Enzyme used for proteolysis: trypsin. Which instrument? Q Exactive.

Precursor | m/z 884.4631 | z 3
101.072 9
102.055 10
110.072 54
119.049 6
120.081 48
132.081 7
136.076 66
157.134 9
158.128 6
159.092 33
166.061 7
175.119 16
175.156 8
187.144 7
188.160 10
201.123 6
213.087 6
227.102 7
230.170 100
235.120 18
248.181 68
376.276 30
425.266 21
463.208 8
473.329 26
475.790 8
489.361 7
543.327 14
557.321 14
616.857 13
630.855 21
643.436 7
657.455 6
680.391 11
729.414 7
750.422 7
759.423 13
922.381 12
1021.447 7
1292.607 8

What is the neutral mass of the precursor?
Neutral mass: 2650.367 Da; formula: (m/z − 1.00728) × 3.

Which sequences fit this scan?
{"[TMT6plex]-FK[TMT6plex]DTYFVTGIVSWGEGC[Carbamidomethyl]AR": 0.99}

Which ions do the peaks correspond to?
102.06 immonium E
120.08 immonium F
136.08 immonium Y
159.09 immonium W
175.12 y1
230.17 cleaved tag
425.27 b3^2+
463.21 y4
475.79 b4^2+
557.32 b5^2+
630.86 b6^2+
680.39 b7^2+
750.42 b9-H2O^2+
759.42 b9^2+
922.38 y8
1021.45 y9
1292.61 y12

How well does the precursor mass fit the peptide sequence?
By calculation the m/z is 884.4613, which means an error of +2.1 ppm.